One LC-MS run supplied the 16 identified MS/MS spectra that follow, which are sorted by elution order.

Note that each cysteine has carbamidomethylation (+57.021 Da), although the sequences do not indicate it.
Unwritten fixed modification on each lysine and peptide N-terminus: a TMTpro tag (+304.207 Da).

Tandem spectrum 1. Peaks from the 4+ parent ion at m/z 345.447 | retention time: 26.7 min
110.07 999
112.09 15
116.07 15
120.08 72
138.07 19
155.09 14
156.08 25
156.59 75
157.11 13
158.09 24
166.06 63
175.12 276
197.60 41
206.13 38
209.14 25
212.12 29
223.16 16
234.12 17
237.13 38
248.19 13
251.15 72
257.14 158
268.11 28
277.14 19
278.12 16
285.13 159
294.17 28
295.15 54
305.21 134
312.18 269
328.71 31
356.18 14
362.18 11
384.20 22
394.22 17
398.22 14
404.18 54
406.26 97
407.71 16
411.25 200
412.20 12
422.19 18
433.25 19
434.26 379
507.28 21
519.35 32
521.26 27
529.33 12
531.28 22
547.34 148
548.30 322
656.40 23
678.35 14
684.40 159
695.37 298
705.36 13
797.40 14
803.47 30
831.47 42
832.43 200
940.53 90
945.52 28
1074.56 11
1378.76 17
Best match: EIHFHVHR
Match probability: 99%
Assigned peaks: [(110.07, "H immonium"), (112.09, "R-NH3 immonium"), (120.08, "F immonium"), (156.59, "y2²⁺"), (157.11, "y1-H2O"), (158.09, "y1-NH3"), (175.12, "y1"), (206.13, "y3²⁺"), (237.13, "y7⁴⁺"), (257.14, "int HF-CO"), (285.13, "int HF"), (294.17, "y2-H2O"), (295.15, "y2-NH3"), (305.21, "cleaved tag"), (312.18, "y2"), (384.20, "int FHV"), (394.22, "y3-NH3"), (398.22, "int IHF"), (406.26, "a1"), (411.25, "y3"), (422.19, "int HFH"), (434.26, "b1"), (519.35, "a2"), (521.26, "int HFHV"), (529.33, "b2-H2O"), (531.28, "y4-NH3"), (547.34, "b2"), (548.30, "y4"), (656.40, "a3"), (678.35, "y5-NH3"), (684.40, "b3"), (695.37, "y5"), (803.47, "a4"), (831.47, "b4"), (832.43, "y6"), (945.52, "y7"), (1378.76, "prec")]

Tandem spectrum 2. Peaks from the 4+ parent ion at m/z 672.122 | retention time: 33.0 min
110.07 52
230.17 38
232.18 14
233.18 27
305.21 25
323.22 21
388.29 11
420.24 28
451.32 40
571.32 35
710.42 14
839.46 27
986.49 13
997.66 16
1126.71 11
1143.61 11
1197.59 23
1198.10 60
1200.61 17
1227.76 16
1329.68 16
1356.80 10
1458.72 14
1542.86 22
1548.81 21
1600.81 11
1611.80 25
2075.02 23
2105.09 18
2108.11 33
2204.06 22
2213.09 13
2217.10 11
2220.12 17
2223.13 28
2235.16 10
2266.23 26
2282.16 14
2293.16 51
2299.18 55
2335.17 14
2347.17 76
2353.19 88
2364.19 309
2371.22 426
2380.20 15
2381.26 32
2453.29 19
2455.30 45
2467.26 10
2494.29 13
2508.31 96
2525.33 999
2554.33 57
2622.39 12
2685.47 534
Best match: DCMKGEETENKK
Match probability: 90%
Assigned peaks: [(305.21, "cleaved tag"), (420.24, "b1"), (451.32, "y1"), (997.66, "y3"), (1126.71, "y4"), (1143.61, "b4"), (1227.76, "y5"), (1329.68, "b6"), (1356.80, "y6"), (1458.72, "b7"), (1542.86, "y8"), (2235.16, "b11"), (2266.23, "y11"), (2685.47, "prec")]

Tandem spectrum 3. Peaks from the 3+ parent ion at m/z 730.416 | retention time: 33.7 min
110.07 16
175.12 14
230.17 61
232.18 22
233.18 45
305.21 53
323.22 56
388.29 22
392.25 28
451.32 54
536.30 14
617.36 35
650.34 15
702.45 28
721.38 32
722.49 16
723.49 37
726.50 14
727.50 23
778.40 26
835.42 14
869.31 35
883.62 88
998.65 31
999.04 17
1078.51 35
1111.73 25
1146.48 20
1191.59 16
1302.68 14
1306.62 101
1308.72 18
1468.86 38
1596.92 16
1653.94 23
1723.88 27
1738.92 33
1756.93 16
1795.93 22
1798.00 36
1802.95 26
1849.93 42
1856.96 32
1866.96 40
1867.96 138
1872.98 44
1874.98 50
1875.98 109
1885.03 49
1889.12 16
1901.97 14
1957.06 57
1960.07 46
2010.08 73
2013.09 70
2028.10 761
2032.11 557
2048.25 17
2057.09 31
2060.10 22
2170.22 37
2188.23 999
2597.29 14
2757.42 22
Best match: SGSGGAGGGGELDKK
Match probability: 90%
Assigned peaks: [(305.21, "cleaved tag"), (392.25, "b1"), (451.32, "y1"), (536.30, "b3"), (650.34, "b5"), (721.38, "b6"), (778.40, "b7"), (835.42, "b8"), (883.62, "y2"), (998.65, "y3"), (1078.51, "b11"), (1111.73, "y4"), (1191.59, "b12"), (1306.62, "b13"), (1468.86, "y9"), (1596.92, "y11"), (1653.94, "y12"), (1738.92, "b14"), (1798.00, "y14")]

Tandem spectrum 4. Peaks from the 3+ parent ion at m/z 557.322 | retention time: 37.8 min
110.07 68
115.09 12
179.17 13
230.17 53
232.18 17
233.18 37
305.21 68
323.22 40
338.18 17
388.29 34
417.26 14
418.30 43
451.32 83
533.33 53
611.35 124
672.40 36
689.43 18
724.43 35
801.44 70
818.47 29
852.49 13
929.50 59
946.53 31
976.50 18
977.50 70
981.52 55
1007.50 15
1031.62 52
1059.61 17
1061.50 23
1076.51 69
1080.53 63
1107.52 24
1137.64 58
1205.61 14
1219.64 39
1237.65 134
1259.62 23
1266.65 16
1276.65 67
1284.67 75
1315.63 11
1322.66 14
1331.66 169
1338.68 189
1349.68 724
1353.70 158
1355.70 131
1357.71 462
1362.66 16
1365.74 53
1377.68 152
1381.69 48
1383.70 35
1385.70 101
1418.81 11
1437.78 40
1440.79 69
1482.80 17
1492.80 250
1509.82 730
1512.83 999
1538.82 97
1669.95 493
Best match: IDREQICK
Match probability: 90%
Assigned peaks: [(305.21, "cleaved tag"), (418.30, "b1"), (451.32, "y1"), (533.33, "b2"), (611.35, "y2"), (672.40, "b3-NH3"), (689.43, "b3"), (724.43, "y3"), (801.44, "b4-NH3"), (818.47, "b4"), (852.49, "y4"), (929.50, "b5-NH3"), (946.53, "b5"), (1031.62, "a6"), (1059.61, "b6"), (1137.64, "y6"), (1219.64, "b7"), (1669.95, "prec")]

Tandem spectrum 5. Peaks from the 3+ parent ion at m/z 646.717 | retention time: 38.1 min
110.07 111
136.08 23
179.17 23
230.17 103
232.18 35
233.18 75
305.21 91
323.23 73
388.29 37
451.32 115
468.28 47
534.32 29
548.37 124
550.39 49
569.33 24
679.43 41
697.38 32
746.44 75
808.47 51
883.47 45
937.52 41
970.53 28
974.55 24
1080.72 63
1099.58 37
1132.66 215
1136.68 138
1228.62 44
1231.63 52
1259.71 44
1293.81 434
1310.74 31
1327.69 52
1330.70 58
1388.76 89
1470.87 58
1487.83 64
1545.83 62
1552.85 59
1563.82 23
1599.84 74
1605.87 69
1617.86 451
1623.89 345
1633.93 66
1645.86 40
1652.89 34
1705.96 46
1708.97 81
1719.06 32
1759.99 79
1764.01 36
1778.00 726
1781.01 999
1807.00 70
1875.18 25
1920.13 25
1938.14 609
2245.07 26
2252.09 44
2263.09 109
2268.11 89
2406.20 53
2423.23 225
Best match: YTKEEEVK
Match probability: 90%
Assigned peaks: [(136.08, "Y immonium"), (305.21, "cleaved tag"), (451.32, "y1"), (468.28, "b1"), (550.39, "y2"), (569.33, "b2"), (679.43, "y3"), (808.47, "y4"), (937.52, "y5"), (1259.71, "b5"), (1388.76, "b6"), (1470.87, "y7"), (1487.83, "b7"), (1938.14, "prec")]

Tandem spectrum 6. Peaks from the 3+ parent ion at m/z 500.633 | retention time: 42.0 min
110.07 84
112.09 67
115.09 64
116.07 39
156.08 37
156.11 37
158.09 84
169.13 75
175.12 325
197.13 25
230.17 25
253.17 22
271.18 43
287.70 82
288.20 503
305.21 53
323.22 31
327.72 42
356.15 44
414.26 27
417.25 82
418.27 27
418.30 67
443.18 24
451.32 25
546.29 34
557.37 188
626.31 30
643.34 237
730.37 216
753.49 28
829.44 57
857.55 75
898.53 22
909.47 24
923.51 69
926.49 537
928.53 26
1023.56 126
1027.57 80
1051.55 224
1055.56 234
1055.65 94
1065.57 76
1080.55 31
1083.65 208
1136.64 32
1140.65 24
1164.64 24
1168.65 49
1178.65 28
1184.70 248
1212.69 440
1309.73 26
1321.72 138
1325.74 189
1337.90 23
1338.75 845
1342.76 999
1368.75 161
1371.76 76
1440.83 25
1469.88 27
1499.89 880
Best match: LRPVSPEEIR
Match probability: 99%
Assigned peaks: [(112.09, "R-NH3 immonium"), (158.09, "y1-NH3"), (175.12, "y1"), (271.18, "y2-NH3"), (287.70, "b2²⁺"), (288.20, "y2"), (305.21, "cleaved tag"), (327.72, "b3-NH3²⁺"), (356.15, "int PEE"), (417.25, "y3"), (418.30, "b1"), (443.18, "int SPEE"), (546.29, "y4"), (557.37, "b2-NH3"), (626.31, "y5-NH3"), (643.34, "y5"), (730.37, "y6"), (753.49, "b4-NH3"), (829.44, "y7"), (857.55, "b5"), (909.47, "y8-NH3"), (926.49, "y8"), (1055.65, "a7"), (1065.57, "y9-NH3"), (1083.65, "b7"), (1184.70, "a8"), (1212.69, "b8"), (1499.89, "prec")]

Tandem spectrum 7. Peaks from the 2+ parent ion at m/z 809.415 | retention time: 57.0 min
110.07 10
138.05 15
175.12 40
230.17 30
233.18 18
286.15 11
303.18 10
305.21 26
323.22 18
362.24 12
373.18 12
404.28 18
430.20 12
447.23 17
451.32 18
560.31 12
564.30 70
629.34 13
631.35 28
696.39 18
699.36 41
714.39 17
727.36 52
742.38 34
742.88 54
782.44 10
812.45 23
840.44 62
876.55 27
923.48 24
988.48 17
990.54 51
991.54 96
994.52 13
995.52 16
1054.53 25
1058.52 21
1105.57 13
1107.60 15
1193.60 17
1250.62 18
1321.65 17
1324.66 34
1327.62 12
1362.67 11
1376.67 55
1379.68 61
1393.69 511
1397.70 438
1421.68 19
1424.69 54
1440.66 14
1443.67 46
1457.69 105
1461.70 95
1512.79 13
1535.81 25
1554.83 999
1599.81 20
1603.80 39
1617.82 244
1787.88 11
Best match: GSDYLM[Oxidation]ALGSQR
Match probability: 90%
Assigned peaks: [(175.12, "y1"), (286.15, "y2-NH3"), (303.18, "y2"), (305.21, "cleaved tag"), (362.24, "b1"), (373.18, "y3-NH3"), (430.20, "y4-NH3"), (447.23, "y4"), (560.31, "y5"), (564.30, "b3"), (631.35, "y6"), (699.36, "a4"), (714.39, "y7-CH4SO"), (727.36, "b4"), (812.45, "a5"), (840.44, "b5"), (923.48, "b6-CH4SO"), (990.54, "y9-CH4SO"), (994.52, "b7-CH4SO"), (995.52, "b7-CH4SO+i"), (1054.53, "y9"), (1058.52, "b7"), (1105.57, "y10-CH4SO"), (1107.60, "b8-CH4SO"), (1617.82, "prec")]

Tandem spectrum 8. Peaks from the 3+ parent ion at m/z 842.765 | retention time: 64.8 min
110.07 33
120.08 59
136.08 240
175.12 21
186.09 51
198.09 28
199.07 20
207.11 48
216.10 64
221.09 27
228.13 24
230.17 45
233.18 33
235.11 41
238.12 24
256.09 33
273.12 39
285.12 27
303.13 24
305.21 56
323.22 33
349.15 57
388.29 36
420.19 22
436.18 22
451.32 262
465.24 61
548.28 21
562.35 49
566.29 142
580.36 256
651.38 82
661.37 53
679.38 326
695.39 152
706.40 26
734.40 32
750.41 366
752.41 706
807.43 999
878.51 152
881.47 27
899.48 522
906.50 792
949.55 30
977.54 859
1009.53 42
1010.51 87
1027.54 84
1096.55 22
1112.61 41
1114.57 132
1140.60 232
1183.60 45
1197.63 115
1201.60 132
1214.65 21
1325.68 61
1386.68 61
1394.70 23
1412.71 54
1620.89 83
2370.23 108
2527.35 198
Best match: CTIAGVAYGQSSQFGDEK
Match probability: 99%
Assigned peaks: [(120.08, "F immonium"), (136.08, "Y immonium"), (186.09, "int GQ"), (198.09, "int QS-H2O"), (207.11, "int AY-CO"), (216.10, "int QS"), (221.09, "int YG"), (228.13, "int AGV"), (235.11, "int AY"), (273.12, "int GQS"), (285.12, "int QSS-H2O"), (303.13, "int QSS"), (305.21, "cleaved tag"), (349.15, "int YGQ"), (420.19, "int AYGQ"), (436.18, "int YGQS"), (451.32, "y1"), (465.24, "b1"), (548.28, "b2-H2O"), (562.35, "y2-H2O"), (566.29, "b2"), (580.36, "y2"), (651.38, "a3"), (661.37, "b3-H2O"), (679.38, "b3"), (695.39, "y3"), (734.40, "y4-H2O"), (750.41, "b4"), (752.41, "y4"), (807.43, "b5"), (878.51, "a6"), (881.47, "y5-H2O"), (899.48, "y5"), (906.50, "b6"), (949.55, "a7"), (977.54, "b7"), (1009.53, "y6-H2O"), (1010.51, "y6-NH3"), (1027.54, "y6"), (1096.55, "y7-H2O"), (1112.61, "a8"), (1114.57, "y7"), (1140.60, "b8"), (1183.60, "y8-H2O"), (1197.63, "b9"), (1201.60, "y8"), (1325.68, "b10"), (1386.68, "y10"), (1394.70, "b11-H2O"), (1412.71, "b11")]

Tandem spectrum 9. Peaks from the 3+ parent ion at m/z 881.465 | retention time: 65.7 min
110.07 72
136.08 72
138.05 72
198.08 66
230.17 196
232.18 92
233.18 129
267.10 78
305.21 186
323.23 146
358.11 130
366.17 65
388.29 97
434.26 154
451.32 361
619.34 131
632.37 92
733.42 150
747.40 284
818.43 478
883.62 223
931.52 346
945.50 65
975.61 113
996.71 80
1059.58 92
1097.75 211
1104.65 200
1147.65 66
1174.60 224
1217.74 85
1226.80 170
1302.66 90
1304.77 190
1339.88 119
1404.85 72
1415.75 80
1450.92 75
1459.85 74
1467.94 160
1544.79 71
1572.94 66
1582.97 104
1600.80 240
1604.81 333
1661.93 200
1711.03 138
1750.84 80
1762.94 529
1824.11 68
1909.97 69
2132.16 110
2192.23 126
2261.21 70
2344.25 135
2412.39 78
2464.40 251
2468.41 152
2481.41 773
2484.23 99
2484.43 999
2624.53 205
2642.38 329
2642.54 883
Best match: NNVTPDMMEEMYKK
Match probability: 90%
Assigned peaks: [(136.08, "Y immonium"), (305.21, "cleaved tag"), (451.32, "y1"), (632.37, "b3"), (733.42, "b4"), (883.62, "y2"), (945.50, "b6"), (1909.97, "y10"), (2642.38, "prec")]

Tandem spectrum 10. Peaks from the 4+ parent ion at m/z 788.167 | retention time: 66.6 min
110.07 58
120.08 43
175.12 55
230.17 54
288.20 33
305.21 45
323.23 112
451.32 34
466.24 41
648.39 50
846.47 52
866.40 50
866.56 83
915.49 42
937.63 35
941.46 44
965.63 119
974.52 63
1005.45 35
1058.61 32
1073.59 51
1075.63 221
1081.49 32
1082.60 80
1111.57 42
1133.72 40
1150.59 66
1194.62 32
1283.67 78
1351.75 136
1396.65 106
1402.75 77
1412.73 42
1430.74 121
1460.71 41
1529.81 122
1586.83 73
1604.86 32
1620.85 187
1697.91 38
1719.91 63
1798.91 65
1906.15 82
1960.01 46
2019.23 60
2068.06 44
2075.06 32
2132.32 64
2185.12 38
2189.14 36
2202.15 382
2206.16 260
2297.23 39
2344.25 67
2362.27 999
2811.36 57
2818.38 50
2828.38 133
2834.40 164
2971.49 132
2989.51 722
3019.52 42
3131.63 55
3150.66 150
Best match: DKDDNSFVGPDFEPWANKR
Match probability: 90%
Assigned peaks: [(120.08, "F immonium"), (175.12, "y1"), (305.21, "cleaved tag"), (1058.61, "y6-NH3"), (1075.63, "y6"), (1082.60, "b4"), (1283.67, "b6"), (1351.75, "y8"), (1402.75, "a7"), (1412.73, "b7-H2O"), (1430.74, "b7"), (1529.81, "b8"), (1586.83, "b9"), (1620.85, "y11"), (1719.91, "y12"), (1798.91, "b11"), (2068.06, "y15")]

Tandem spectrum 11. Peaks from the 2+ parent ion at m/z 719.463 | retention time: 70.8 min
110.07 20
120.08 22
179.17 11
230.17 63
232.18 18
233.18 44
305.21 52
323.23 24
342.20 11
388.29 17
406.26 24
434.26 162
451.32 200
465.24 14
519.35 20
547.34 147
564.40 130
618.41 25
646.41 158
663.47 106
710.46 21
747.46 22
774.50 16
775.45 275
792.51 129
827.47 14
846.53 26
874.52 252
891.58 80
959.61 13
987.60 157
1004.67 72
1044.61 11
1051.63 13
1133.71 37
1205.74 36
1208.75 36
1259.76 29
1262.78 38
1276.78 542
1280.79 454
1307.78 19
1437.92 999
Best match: ELVEVIK
Match probability: 99%
Assigned peaks: [(305.21, "cleaved tag"), (342.20, "int LVE"), (406.26, "a1"), (434.26, "b1"), (451.32, "y1"), (519.35, "a2"), (547.34, "b2"), (564.40, "y2"), (618.41, "a3"), (646.41, "b3"), (663.47, "y3"), (710.46, "prec-H2O²⁺"), (747.46, "a4"), (774.50, "y4-H2O"), (775.45, "b4"), (792.51, "y4"), (846.53, "a5"), (874.52, "b5"), (891.58, "y5"), (959.61, "a6"), (987.60, "b6"), (1004.67, "y6"), (1437.92, "prec")]

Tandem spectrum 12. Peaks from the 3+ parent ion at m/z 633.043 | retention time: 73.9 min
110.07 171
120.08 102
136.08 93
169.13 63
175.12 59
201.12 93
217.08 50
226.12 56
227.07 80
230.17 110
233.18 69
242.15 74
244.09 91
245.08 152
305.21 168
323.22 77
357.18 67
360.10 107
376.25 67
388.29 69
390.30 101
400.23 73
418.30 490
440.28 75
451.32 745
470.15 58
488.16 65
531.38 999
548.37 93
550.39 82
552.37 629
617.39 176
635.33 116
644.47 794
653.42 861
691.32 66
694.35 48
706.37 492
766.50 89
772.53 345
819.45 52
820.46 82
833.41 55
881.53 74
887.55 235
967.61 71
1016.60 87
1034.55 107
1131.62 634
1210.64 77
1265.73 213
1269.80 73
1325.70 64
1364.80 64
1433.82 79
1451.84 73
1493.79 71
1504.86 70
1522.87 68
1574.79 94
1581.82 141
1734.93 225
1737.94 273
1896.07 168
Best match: IILQDEDITTK
Match probability: 99%
Assigned peaks: [(217.08, "int DE-CO"), (227.07, "int DE-H2O"), (242.15, "int LQ"), (244.09, "int QD"), (245.08, "int DE"), (305.21, "cleaved tag"), (357.18, "int LQD"), (360.10, "int DED"), (390.30, "a1"), (418.30, "b1"), (451.32, "y1"), (488.16, "int QDED"), (531.38, "b2"), (552.37, "y2"), (644.47, "b3"), (653.42, "y3"), (766.50, "y4"), (772.53, "b4"), (881.53, "y5"), (887.55, "b5"), (1016.60, "b6"), (1131.62, "b7")]

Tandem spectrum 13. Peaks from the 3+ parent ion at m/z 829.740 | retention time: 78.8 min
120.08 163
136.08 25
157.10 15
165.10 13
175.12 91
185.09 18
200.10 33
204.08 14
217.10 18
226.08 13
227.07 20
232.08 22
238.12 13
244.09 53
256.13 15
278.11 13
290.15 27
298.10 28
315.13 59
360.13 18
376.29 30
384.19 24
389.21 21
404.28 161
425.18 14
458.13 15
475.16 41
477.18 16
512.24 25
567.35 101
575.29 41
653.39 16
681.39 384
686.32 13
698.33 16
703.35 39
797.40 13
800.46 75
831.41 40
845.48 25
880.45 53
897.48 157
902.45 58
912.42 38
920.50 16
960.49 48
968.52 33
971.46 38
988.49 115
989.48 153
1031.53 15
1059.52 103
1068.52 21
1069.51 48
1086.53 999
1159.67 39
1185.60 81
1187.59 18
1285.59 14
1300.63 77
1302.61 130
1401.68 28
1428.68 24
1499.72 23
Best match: VYNFCAQDVPSAQQWVDR
Match probability: 99%
Assigned peaks: [(120.08, "F immonium"), (136.08, "Y immonium"), (157.10, "int PS-CO"), (175.12, "y1"), (185.09, "int PS"), (200.10, "int AQ"), (204.08, "int CA-CO"), (232.08, "int CA"), (238.12, "int PSA-H2O"), (244.09, "int QD"), (256.13, "int PSA"), (278.11, "int YN"), (290.15, "y2"), (315.13, "int AQD"), (360.13, "int CAQ"), (376.29, "a1"), (384.19, "int PSAQ"), (389.21, "y3"), (404.28, "b1"), (425.18, "int YNF"), (475.16, "int CAQD"), (512.24, "int PSAQQ"), (567.35, "b2"), (575.29, "y4"), (653.39, "a3"), (681.39, "b3"), (686.32, "y5-NH3"), (698.33, "int PSAQQW"), (703.35, "y5"), (831.41, "y6"), (902.45, "y7"), (960.49, "a5"), (971.46, "b5-NH3"), (988.49, "b5"), (989.48, "y8"), (1031.53, "a6"), (1059.52, "b6"), (1068.52, "y9-H2O"), (1069.51, "y9-NH3"), (1086.53, "y9"), (1185.60, "y10"), (1187.59, "b7"), (1285.59, "b8-NH3"), (1300.63, "y11"), (1302.61, "b8"), (1401.68, "b9"), (1428.68, "y12"), (1499.72, "y13")]

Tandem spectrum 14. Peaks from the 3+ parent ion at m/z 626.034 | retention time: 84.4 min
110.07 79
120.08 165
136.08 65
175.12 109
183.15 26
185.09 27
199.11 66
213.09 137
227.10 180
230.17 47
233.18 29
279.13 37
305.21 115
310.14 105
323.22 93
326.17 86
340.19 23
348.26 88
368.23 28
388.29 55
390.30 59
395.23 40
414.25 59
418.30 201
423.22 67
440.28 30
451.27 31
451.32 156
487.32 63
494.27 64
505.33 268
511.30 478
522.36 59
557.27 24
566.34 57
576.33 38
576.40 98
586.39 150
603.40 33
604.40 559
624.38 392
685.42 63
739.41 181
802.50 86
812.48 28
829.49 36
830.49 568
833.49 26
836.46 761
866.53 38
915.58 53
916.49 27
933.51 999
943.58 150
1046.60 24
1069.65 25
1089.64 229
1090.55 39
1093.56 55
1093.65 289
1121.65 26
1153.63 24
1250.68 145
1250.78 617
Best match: ISVPELPPDLPPAAR
Match probability: 99%
Assigned peaks: [(175.12, "y1"), (185.09, "int PD-CO"), (199.11, "int PE-CO"), (213.09, "int PD"), (227.10, "int PE"), (305.21, "cleaved tag"), (310.14, "int PPD"), (326.17, "int VPE"), (340.19, "int PEL"), (390.30, "a1"), (414.25, "y4"), (418.30, "b1"), (423.22, "int LPPD"), (487.32, "b2-H2O"), (494.27, "y5-NH3"), (505.33, "b2"), (511.30, "y5"), (576.40, "a3"), (586.39, "b3-H2O"), (604.40, "b3"), (624.38, "y6"), (739.41, "y7"), (802.50, "a5"), (812.48, "b5-H2O"), (830.49, "b5"), (836.46, "y8"), (915.58, "a6"), (916.49, "y9-NH3"), (933.51, "y9"), (943.58, "b6"), (1046.60, "y10")]

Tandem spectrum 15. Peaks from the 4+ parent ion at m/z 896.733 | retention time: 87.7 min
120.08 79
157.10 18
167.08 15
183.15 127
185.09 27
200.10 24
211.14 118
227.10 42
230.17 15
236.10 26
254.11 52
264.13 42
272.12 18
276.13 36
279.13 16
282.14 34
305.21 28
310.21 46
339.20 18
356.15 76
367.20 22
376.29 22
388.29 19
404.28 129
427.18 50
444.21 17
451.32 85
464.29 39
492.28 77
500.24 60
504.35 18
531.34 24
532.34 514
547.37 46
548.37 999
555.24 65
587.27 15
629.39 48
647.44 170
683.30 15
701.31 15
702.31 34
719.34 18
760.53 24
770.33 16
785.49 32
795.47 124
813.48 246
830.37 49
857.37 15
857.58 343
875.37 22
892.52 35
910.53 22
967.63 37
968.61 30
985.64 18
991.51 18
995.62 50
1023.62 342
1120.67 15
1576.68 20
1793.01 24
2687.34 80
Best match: VQPPSPLPSSIDSNSSPEEAQFQPIVPK
Match probability: 90%
Assigned peaks: [(120.08, "F immonium"), (157.10, "int PS-CO"), (167.08, "int PS-H2O"), (183.15, "int PL-CO"), (185.09, "int PS"), (200.10, "int AQ"), (211.14, "int PL"), (227.10, "int PE"), (254.11, "int PSS-H2O"), (264.13, "int PPS-H2O"), (272.12, "int PSS"), (276.13, "int QF"), (282.14, "int PPS"), (305.21, "cleaved tag"), (310.21, "int PIV"), (339.20, "int QPI"), (356.15, "int PEE"), (376.29, "a1"), (404.28, "b1"), (427.18, "int PEEA"), (451.32, "y1"), (492.28, "int PPSPL"), (500.24, "int PSSID"), (504.35, "a2"), (532.34, "b2"), (548.37, "y2"), (555.24, "int PEEAQ"), (587.27, "int PSSIDS"), (629.39, "b3"), (647.44, "y3"), (702.31, "int PEEAQF"), (760.53, "y4"), (785.49, "a5"), (795.47, "b5-H2O"), (813.48, "b5"), (857.58, "y5"), (892.52, "b6-H2O"), (910.53, "b6"), (968.61, "y6-NH3"), (985.64, "y6"), (995.62, "a7"), (1023.62, "b7"), (1120.67, "b8")]

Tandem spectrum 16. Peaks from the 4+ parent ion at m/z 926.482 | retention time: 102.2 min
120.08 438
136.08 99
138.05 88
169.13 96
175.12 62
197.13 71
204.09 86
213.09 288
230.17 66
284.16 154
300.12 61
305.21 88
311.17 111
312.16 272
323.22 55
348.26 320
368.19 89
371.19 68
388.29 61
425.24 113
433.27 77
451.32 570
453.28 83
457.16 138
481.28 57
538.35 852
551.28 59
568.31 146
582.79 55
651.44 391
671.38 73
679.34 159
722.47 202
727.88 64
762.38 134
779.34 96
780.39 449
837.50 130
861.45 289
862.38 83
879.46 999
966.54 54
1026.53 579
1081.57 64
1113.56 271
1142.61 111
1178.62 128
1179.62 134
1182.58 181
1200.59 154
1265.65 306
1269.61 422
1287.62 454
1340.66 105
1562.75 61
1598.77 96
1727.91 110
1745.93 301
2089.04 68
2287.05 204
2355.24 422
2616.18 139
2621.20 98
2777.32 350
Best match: QMDTVFSSSPDVLFVPVNGLSPDEDALSK
Match probability: 99%
Assigned peaks: [(120.08, "F immonium"), (169.13, "int VP-CO"), (197.13, "int VP"), (213.09, "int PD"), (300.12, "int SPD"), (305.21, "cleaved tag"), (311.17, "int PVN"), (312.16, "int PDV"), (368.19, "int PVNG"), (425.24, "int PDVL"), (433.27, "b1"), (451.32, "y1"), (457.16, "int PDED"), (481.28, "int PVNGL"), (538.35, "y2"), (568.31, "int PVNGLS"), (651.44, "y3"), (671.38, "int PDVLFV"), (679.34, "b3"), (722.47, "y4"), (762.38, "b4-H2O"), (780.39, "b4"), (837.50, "y5"), (861.45, "b5-H2O"), (879.46, "b5"), (966.54, "y6"), (1026.53, "b6"), (1081.57, "y7"), (1113.56, "b7"), (1178.62, "y8"), (1179.62, "y8+i"), (1182.58, "b8-H2O"), (1200.59, "b8"), (1265.65, "y9"), (1269.61, "b9-H2O"), (1287.62, "b9"), (1598.77, "b12"), (1727.91, "y14-H2O"), (1745.93, "y14")]

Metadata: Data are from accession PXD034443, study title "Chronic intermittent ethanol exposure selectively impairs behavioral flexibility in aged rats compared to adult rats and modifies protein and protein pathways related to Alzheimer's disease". This sample is of Rattus norvegicus origin. Conditions of this sample: material: hippocampus; time: aged (70 weeks old at start); tmt mix: ethanol gavage and water gavage rats; fraction: 2. Digestion was done with trypsin. Instrument for these spectra: Q Exactive HF.